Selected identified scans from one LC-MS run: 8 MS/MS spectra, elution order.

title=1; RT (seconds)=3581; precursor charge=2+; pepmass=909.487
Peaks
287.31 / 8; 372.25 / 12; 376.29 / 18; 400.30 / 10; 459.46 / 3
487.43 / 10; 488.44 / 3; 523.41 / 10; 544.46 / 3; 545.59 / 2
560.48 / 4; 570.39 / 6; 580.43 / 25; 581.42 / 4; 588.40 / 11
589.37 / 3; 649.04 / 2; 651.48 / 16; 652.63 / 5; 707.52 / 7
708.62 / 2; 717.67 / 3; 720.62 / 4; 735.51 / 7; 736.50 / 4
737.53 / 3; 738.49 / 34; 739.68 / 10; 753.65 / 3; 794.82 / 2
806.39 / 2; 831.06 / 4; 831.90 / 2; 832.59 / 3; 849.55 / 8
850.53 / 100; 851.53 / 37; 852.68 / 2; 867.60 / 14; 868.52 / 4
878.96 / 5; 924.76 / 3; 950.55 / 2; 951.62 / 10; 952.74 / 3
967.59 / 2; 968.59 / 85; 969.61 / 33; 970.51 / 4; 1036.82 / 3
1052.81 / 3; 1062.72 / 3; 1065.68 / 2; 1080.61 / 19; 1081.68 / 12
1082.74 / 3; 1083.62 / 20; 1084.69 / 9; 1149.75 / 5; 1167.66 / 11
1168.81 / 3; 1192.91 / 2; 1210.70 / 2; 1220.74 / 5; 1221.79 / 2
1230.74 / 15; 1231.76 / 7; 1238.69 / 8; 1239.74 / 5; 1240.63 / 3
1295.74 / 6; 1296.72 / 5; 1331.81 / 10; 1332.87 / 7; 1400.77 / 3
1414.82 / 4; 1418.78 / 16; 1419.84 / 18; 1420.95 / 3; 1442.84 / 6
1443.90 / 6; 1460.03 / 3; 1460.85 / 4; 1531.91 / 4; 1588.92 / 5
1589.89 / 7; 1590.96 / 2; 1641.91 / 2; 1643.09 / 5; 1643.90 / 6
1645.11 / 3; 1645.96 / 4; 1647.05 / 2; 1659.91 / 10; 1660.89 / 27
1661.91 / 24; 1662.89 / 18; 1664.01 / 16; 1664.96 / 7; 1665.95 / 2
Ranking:
1. (+229.16)-GISTFDTESAGFK(+229.16) (very high)
Formula: C76[13C]8H130N16[15N]2O26; Share of listed intensity explained: 76%; From protein: Cation-transporting P-type ATPase N-terminal domain-containing protein (PECAL_6P04890, A0A8J2T1N8); Organism: Pelagomonas calceolata
Explained peaks: b_1 (287.31) | a_2 (372.25) | y_1 (376.29) | b_2 (400.30) | a_3 (459.46) | b_3 (487.43) | b_3 M+1 (488.44) | y_2 (523.41) | a_4 (560.48) | b_4-H2O (570.39) | y_3 (580.43) | y_3 M+1 (581.42) | b_4 (588.40) | b_4 M+1 (589.37) | y_4 (651.48) | y_4 M+1 (652.63) | a_5 (707.52) | b_5 (735.51) | b_5 M+1 (736.50) | y_5 (738.49) | y_5 M+1 (739.68) | b_6-H2O (832.59) | y_6-H2O (849.55) | b_6 (850.53) | b_6 M+1 (851.53) | y_6 (867.60) | y_6 M+1 (868.52) | y_7-H2O (950.55) | b_7 (951.62) | b_7 M+1 (952.74) | y_7 (968.59) | y_7 M+1 (969.61) | y_8-H2O (1065.68) | b_8 (1080.61) | b_8 M+1 (1081.68) | y_8 (1083.62) | y_8 M+1 (1084.69) | b_9 (1167.66) | b_9 M+1 (1168.81) | a_10 (1210.70) | b_10-H2O (1220.74) | b_10-H2O M+1 (1221.79) | y_9 (1230.74) | y_9 M+1 (1231.76) | b_10 (1238.69) | b_10 M+1 (1239.74) | b_11 (1295.74) | b_11 M+1 (1296.72) | y_10 (1331.81) | y_10 M+1 (1332.87) | y_11-H2O (1400.77) | a_12 (1414.82) | y_11 (1418.78) | y_11 M+1 (1419.84) | b_12 (1442.84) | b_12 M+1 (1443.90) | y_12 (1531.91)

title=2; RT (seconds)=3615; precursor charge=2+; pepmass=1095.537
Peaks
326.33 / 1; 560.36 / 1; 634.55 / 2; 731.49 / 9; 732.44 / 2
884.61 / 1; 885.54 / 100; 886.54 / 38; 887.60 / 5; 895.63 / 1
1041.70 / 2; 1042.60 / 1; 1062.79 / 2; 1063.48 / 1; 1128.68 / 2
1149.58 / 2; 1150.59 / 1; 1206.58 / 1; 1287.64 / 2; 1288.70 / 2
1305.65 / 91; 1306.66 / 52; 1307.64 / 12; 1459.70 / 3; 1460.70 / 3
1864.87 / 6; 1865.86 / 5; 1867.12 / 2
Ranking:
1. (+229.16)-NADGTC(+57.02)DVSGVPGPPPGGPPL (high)
Formula: C91[13C]4H149N24[15N]O32S; Share of listed intensity explained: 92%; From protein: AP2/ERF domain-containing protein (PECAL_5P22760, A0A8J2SY78); Organism: Pelagomonas calceolata
Explained peaks: y_3 (326.33) | y_8 (731.49) | y_8 M+1 (732.44) | y_10 (885.54) | y_10 M+1 (886.54) | y_12 (1041.70) | y_12 M+1 (1042.60) | y_13 (1128.68) | b_9 (1149.58) | b_9 M+1 (1150.59) | b_10 (1206.58) | b_11-H2O (1287.64) | b_11 (1305.65) | b_11 M+1 (1306.66) | b_13 (1459.70) | b_13 M+1 (1460.70) | b_18 (1864.87) | b_18 M+1 (1865.86)

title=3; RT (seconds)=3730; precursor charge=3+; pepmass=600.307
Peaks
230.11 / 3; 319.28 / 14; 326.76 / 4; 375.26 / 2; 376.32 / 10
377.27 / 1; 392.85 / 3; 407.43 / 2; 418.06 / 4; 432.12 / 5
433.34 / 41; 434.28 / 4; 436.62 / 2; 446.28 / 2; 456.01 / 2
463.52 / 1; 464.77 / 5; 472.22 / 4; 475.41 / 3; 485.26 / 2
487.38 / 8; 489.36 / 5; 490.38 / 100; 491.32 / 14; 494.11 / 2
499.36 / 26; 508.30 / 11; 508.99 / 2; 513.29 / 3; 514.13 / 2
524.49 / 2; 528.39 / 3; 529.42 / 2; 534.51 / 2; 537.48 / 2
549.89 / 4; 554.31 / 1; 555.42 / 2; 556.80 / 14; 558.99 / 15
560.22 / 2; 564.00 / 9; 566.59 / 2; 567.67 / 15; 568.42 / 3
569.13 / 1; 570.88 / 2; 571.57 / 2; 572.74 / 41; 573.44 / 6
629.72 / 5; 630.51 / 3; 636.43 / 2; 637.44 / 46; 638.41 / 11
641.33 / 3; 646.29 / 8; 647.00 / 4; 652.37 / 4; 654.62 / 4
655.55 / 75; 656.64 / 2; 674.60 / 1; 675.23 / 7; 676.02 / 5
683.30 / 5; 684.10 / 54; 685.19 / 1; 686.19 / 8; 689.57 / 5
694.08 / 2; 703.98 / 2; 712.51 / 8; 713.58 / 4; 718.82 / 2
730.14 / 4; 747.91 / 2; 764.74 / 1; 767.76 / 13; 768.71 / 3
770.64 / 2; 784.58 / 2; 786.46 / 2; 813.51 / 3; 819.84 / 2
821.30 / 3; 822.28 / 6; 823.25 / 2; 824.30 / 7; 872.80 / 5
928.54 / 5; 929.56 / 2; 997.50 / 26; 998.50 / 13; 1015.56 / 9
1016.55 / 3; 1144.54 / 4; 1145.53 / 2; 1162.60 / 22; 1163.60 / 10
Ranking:
1. (+229.16)-YYQEDSFFGGK(+229.16) (very high)
Formula: C79[13C]8H121N15[15N]2O24; Share of listed intensity explained: 68%
Explained peaks: y_4^2 (319.28) | y_1 (376.32) | y_1 M+1 (377.27) | y_5^2 (392.85) | y_2 (433.34) | y_2 M+1 (434.28) | b_5^2 (464.77) | y_3 (490.38) | y_3 M+1 (491.32) | b_6-H2O^2 (499.36) | b_6^2 (508.30) | a_2 (528.39) | b_7-H2O^2 (572.74) | y_4 (637.44) | y_4 M+1 (638.41) | b_8-H2O^2 (646.29) | b_8^2 (655.55) | b_9^2 (684.10) | b_10^2 (712.51) | b_4 (813.51) | b_5 (928.54) | b_5 M+1 (929.56) | b_6-H2O (997.50) | b_6-H2O M+1 (998.50) | b_6 (1015.56) | b_6 M+1 (1016.55) | b_7-H2O (1144.54) | b_7 (1162.60) | b_7 M+1 (1163.60)

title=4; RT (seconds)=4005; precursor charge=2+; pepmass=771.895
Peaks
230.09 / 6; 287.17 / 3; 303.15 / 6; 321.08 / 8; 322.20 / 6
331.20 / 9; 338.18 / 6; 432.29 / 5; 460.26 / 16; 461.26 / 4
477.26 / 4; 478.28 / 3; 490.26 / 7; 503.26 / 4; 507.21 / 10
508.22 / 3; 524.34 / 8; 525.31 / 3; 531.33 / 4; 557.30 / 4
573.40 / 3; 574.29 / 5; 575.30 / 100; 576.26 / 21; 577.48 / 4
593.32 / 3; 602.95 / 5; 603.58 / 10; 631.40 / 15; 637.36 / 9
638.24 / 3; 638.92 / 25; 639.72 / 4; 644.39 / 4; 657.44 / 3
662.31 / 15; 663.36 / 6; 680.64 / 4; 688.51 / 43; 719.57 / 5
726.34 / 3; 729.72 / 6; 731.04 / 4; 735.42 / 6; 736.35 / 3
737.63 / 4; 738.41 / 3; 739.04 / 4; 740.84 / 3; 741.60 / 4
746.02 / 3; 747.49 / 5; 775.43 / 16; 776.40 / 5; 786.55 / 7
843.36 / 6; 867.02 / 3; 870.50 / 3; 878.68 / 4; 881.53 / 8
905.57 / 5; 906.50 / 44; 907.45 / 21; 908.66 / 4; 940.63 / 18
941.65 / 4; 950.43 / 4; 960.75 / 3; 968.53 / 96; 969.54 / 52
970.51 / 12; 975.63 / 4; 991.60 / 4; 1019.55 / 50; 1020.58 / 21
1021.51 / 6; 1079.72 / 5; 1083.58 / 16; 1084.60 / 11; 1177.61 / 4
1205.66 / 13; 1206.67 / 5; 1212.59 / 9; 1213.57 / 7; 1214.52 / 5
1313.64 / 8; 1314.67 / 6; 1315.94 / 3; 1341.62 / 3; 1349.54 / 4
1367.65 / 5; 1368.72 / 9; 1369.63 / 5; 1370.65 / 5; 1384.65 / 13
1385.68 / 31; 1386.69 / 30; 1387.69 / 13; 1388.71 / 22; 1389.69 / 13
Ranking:
1. (+229.16)-TEDSLMLWYR (very high)
Formula: C67[13C]4H108N15[15N]O20S; Share of listed intensity explained: 58%
Explained peaks: a_1 (303.15) | b_1 (331.20) | y_2 (338.18) | a_2 (432.29) | b_2 (460.26) | b_2 M+1 (461.26) | y_3-NH3 (507.21) | y_3-NH3 M+1 (508.22) | y_3 (524.34) | y_3 M+1 (525.31) | b_3-H2O (557.30) | b_3 (575.30) | b_3 M+1 (576.26) | y_4 (637.36) | y_4 M+1 (638.24) | b_4-H2O (644.39) | b_4 (662.31) | b_4 M+1 (663.36) | b_5 (775.43) | b_5 M+1 (776.40) | y_6 (881.53) | b_6 (906.50) | b_6 M+1 (907.45) | y_7-H2O (950.43) | y_7 (968.53) | y_7 M+1 (969.54) | a_7 (991.60) | b_7 (1019.55) | b_7 M+1 (1020.58) | y_8 (1083.58) | y_8 M+1 (1084.60) | a_8 (1177.61) | b_8 (1205.66) | b_8 M+1 (1206.67) | y_9 (1212.59) | y_9 M+1 (1213.57) | b_9 (1368.72) | b_9 M+1 (1369.63)

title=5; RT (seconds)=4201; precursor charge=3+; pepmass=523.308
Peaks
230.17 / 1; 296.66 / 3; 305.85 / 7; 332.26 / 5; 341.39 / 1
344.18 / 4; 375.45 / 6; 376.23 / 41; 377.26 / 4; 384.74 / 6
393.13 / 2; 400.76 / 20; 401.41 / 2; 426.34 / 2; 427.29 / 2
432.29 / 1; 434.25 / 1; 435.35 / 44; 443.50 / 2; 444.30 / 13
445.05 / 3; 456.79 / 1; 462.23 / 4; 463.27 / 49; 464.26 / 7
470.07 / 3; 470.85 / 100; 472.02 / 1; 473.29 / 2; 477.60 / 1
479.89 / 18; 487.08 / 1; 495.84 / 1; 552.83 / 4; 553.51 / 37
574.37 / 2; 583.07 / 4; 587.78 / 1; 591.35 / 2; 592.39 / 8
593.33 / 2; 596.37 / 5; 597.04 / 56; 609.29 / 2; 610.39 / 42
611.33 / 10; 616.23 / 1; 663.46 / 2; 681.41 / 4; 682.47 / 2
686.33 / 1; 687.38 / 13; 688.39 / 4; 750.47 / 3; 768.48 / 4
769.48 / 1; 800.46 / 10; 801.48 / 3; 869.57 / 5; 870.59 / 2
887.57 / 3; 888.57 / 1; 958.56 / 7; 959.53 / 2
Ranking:
1. (+229.16)-SLADAISAFSK(+229.16) (very high)
Formula: C65[13C]8H120N14[15N]2O21; Share of listed intensity explained: 88%
Explained peaks: y_3^2 (305.85) | b_5^2 (344.18) | y_1 (376.23) | y_1 M+1 (377.26) | y_5^2 (384.74) | b_6^2 (400.76) | b_7-H2O^2 (435.35) | b_7^2 (444.30) | y_2 (463.27) | y_2 M+1 (464.26) | b_8-H2O^2 (470.85) | b_8^2 (479.89) | b_9^2 (553.51) | y_3-H2O (592.39) | b_10^2 (597.04) | y_3 (610.39) | y_3 M+1 (611.33) | y_4-H2O (663.46) | y_4 (681.41) | y_4 M+1 (682.47) | b_5 (687.38) | b_5 M+1 (688.39) | y_5-H2O (750.47) | y_5 (768.48) | y_5 M+1 (769.48) | b_6 (800.46) | b_6 M+1 (801.48) | b_7-H2O (869.57) | b_7-H2O M+1 (870.59) | b_7 (887.57) | b_7 M+1 (888.57) | b_8 (958.56) | b_8 M+1 (959.53)

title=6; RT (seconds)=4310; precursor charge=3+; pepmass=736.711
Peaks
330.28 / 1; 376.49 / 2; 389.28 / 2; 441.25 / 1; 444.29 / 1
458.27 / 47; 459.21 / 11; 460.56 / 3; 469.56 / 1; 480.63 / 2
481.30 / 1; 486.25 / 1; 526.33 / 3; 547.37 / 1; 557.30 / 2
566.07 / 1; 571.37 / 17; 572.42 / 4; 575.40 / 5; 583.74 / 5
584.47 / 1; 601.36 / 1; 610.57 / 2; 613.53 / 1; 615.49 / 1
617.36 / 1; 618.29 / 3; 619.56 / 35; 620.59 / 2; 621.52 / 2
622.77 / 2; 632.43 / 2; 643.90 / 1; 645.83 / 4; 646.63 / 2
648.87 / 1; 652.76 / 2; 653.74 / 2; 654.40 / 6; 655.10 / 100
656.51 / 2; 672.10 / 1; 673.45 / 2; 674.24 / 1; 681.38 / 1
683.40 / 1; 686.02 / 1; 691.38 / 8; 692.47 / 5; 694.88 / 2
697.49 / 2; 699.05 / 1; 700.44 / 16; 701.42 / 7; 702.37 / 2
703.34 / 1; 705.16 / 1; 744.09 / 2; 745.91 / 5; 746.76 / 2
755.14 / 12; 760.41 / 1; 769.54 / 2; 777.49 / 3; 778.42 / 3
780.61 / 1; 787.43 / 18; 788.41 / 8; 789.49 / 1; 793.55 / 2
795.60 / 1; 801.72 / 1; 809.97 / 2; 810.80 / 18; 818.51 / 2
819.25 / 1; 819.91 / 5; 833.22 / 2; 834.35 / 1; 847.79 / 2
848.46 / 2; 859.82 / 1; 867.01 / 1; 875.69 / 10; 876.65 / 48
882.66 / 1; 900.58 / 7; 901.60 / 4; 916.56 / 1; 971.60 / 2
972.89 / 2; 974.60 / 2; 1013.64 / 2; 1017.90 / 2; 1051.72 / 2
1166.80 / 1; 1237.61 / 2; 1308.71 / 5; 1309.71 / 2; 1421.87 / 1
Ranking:
1. (+229.16)-C(+57.02)STLSC(+57.02)LDAAISELPVSR (very high)
Formula: C89[13C]4H159N24[15N]O32S2; Share of listed intensity explained: 62%; From protein: Uncharacterized protein (PECAL_4P11370, A0A8J2WN65); Organism: Pelagomonas calceolata
Explained peaks: y_4 (458.27) | y_5 (571.37) | y_5 M+1 (572.42) | b_9^2 (619.56) | b_10-H2O^2 (645.83) | b_10^2 (655.10) | b_4 (691.38) | y_6 (700.44) | y_6 M+1 (701.42) | b_12-H2O^2 (745.91) | b_12^2 (755.14) | b_5 (778.42) | y_7 (787.43) | y_7 M+1 (788.41) | b_13-H2O^2 or b_13-NH3^2 (810.80) | b_14^2 (875.69) | y_8 (900.58) | y_8 M+1 (901.60) | y_9 (971.60) | b_10 (1308.71) | b_10 M+1 (1309.71)

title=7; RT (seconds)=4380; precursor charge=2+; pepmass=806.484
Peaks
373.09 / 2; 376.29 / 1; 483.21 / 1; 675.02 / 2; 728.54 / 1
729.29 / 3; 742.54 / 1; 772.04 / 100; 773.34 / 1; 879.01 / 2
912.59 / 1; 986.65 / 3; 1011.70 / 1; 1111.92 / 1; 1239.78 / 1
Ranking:
1. (+229.16)-SALGALAVVLDTPR (high)
Formula: C69[13C]4H127N18[15N]O21; Share of listed intensity explained: 4%; From protein: Uncharacterized protein (PECAL_3P25930, A0A8J2ST33); Organism: Pelagomonas calceolata
Explained peaks: b_6 (742.54) | b_8 (912.59) | b_9 (1011.70) | b_11 (1239.78)

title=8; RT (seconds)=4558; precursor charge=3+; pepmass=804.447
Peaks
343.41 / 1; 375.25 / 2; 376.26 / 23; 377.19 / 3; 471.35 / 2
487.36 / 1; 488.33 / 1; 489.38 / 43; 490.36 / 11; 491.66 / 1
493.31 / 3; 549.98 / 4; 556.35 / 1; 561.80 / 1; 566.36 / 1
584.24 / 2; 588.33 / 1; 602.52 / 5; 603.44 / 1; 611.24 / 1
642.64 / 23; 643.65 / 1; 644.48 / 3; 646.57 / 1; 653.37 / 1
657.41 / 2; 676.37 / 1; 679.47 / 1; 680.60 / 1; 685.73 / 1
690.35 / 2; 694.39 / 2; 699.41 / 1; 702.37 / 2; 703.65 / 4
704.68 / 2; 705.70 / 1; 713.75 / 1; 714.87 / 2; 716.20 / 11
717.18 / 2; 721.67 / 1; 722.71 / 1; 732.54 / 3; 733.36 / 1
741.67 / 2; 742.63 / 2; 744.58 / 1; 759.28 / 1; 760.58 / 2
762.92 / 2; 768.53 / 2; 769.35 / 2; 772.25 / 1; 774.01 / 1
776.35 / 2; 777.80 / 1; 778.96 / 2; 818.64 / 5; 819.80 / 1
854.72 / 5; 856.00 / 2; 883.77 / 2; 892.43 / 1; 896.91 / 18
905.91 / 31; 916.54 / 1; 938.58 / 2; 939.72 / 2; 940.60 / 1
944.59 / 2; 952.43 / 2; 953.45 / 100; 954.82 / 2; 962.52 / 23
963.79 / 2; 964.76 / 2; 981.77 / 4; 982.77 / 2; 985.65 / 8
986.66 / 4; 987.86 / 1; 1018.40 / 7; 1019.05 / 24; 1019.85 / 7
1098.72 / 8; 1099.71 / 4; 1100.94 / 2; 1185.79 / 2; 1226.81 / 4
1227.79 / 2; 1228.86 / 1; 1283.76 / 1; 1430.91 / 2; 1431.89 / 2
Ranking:
1. (+229.16)-LEGDPLMIQGFYDTLLK(+229.16) (very high)
Formula: C106[13C]8H181N21[15N]2O31S; Share of listed intensity explained: 68%
Explained peaks: y_1 (376.26) | y_1 M+1 (377.19) | y_2 (489.38) | y_2 M+1 (490.36) | b_8^2 (549.98) | y_3 (602.52) | y_3 M+1 (603.44) | b_10^2 (642.64) | b_4 (644.48) | y_4 (703.65) | y_4 M+1 (704.68) | b_11^2 (716.20) | b_5 (741.67) | y_5 (818.64) | y_5 M+1 (819.80) | b_6 (854.72) | b_14-H2O^2 (896.91) | b_14^2 (905.91) | b_15-H2O^2 (953.45) | y_6 (981.77) | y_6 M+1 (982.77) | b_7 (985.65) | b_7 M+1 (986.66) | b_8 (1098.72) | b_8 M+1 (1099.71) | b_9 (1226.81) | b_9 M+1 (1227.79) | b_11 (1430.91) | b_11 M+1 (1431.89)

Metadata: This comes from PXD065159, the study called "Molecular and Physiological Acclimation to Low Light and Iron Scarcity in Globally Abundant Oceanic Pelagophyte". Taxon: Pelagomonas calceolata. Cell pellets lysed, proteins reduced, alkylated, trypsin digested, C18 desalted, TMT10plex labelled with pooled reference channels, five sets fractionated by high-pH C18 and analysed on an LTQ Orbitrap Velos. Sample conditions: strain: CCMP1756; material: cells; medium: Aquil synthetic seawater; mixed conditions: iron replete, deplete and resupply at high and low light, day and night, plus pooled reference; fraction: 10. The proteins had been digested by trypsin. The fragmentation method was CID, and the measurements were made on LTQ Orbitrap Velos. Expect fragment mass errors of up to 0.5 m/z.